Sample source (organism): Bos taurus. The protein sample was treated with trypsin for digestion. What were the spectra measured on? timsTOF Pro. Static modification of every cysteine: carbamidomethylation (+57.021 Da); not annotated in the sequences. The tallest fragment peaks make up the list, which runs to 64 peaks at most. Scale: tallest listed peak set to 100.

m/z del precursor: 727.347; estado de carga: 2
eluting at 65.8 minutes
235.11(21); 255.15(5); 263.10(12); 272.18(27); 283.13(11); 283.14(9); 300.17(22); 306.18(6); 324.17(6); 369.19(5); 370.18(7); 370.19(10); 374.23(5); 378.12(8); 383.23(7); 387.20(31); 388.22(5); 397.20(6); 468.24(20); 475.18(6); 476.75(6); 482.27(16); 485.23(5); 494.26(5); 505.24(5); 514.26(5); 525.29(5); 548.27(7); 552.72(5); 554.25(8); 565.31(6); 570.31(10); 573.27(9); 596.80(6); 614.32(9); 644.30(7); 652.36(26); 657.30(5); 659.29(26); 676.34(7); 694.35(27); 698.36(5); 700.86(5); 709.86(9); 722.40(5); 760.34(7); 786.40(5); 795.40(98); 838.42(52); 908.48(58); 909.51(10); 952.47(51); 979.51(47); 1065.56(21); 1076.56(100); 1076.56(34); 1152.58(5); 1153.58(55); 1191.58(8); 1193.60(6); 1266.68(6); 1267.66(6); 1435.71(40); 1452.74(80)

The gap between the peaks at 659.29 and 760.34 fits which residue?
The spacing of 101.05 matches threonine (T), whose residue mass is 101.05.

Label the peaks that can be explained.
a2 235.11
b2 263.10
internal-PALT 383.23
internal-DPAL 397.20
b4 475.18
y4-NH3 548.27
y4 565.31
b6 659.29
y5-H2O 676.34
y5 694.35
b7 760.34
y6 795.40
y7 908.48
y8 979.51
y9 1076.56
y10 1191.58

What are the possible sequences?
DFDPALTEYVQR, 0.99

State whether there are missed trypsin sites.
Count: 0.

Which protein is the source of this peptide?
Fructose-1,6-bisphosphatase 1 (FBP1, Q3SZB7), residues 219 to 230 (other genes whose proteins hold it: 1).

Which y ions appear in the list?
y4, y5, y6, y7, y8, y9 and y10.